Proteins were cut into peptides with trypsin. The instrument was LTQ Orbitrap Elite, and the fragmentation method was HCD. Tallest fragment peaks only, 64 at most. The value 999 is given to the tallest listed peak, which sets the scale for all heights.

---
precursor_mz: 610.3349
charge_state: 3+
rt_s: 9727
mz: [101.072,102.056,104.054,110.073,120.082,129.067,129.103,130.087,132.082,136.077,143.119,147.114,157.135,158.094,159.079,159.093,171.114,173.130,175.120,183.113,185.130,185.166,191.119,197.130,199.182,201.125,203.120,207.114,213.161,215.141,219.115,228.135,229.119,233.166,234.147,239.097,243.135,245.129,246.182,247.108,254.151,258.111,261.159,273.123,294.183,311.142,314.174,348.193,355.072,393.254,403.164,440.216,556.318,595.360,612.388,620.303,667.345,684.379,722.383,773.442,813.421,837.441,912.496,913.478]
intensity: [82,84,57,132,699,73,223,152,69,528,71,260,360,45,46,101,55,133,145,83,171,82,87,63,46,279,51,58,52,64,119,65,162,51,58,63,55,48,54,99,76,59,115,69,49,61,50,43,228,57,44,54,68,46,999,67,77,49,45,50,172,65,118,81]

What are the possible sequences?
1. ALYANSLAIVEQYFVK (99%)

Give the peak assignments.
- 101.072: imm. Q
- 102.056: imm. E
- 120.082: imm. F
- 129.103: y1-H2O
- 130.087: y1-NH3
- 136.077: imm. Y
- 147.114: y1
- 157.135: a2
- 185.130: b2
- 197.130: y3++
- 246.182: y2
- 273.123: int ANS
- 348.193: b3
- 393.254: y3
- 556.318: y4
- 620.303: b6
- 667.345: y5-NH3
- 684.379: y5
- 813.421: y6
- 912.496: y7

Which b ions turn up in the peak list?
b2, b3 and b6.